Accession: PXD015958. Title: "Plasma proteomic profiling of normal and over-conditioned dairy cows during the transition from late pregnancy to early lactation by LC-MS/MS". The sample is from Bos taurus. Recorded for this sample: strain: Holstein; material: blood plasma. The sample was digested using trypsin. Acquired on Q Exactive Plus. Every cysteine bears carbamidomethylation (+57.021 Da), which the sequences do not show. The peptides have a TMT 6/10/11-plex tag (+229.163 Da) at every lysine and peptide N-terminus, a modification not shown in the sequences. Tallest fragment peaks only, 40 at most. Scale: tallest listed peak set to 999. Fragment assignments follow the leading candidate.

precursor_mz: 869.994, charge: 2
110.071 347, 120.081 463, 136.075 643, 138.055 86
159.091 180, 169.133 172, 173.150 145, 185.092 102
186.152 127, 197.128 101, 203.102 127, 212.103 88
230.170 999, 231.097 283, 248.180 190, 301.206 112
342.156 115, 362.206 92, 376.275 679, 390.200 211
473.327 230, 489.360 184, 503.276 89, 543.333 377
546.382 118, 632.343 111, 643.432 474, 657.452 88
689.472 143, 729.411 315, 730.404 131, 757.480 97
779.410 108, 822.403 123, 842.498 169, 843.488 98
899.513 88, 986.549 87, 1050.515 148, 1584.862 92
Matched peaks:
ion	m/z
imm. F	120.081
cleaved tag	230.170
a1	362.206
y1	376.275
b1	390.200
y2	489.360
b2	503.276
y4	689.472
b5	822.403
b7	1050.515
Call: CLGFDLDLSLK 0.99
PTMs: only the fixed ones
Chemical formula: C73[13C]8H133N15[15N]2O22S
Explained intensity: 37%
Bonds covered: 6 of 10
Source protein: Complement component C9 (C9, Q3MHN2)
Protein positions: 385-395
Species: Bos taurus
Precursor neutral mass: 1737.973 Da
Residues whose order the peaks leave open: G3-D5, L6-D7, L8-S9